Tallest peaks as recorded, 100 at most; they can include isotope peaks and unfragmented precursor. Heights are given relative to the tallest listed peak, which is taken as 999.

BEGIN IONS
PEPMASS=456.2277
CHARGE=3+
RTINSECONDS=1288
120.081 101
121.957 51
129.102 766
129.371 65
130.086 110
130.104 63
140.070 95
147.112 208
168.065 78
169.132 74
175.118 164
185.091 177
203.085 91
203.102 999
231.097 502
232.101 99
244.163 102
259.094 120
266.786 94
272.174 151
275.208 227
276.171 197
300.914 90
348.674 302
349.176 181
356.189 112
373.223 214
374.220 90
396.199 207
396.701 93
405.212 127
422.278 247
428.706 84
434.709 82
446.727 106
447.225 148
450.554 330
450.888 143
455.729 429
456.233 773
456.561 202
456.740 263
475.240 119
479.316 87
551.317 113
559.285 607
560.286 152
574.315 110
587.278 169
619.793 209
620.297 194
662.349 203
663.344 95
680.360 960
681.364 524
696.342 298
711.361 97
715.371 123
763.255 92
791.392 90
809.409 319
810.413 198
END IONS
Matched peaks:
175.12: y1+
276.17: y2+
373.22: y3+
559.29: y5+
696.34: y6+
348.67: y6++
405.21: y7++
619.79: y11++
356.19: y3-NH3+
450.55: prec-NH3+++
349.18: y6++ 13C
450.89: prec-NH3+++ 13C
560.29: y5+ 13C
620.30: y11++ 13C
Proposed peptide: KGDQELHGEPTR
How sure: 99%
Matched intensity: 24%
Protein's organism: Homo sapiens
Looks chimeric with: TEEEFKK, charge 2, m/z 455.73; its peaks: y1+ 147.11, b2+ 231.10, y2+ 275.21, y3+ 422.28, y4+ 551.32, y5+ 680.36, y6+ 809.41

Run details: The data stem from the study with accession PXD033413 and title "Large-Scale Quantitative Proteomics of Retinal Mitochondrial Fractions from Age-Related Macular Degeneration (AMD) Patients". Origin (species): Homo sapiens. Digest: trypsin. Spectra were acquired on Orbitrap Fusion Lumos.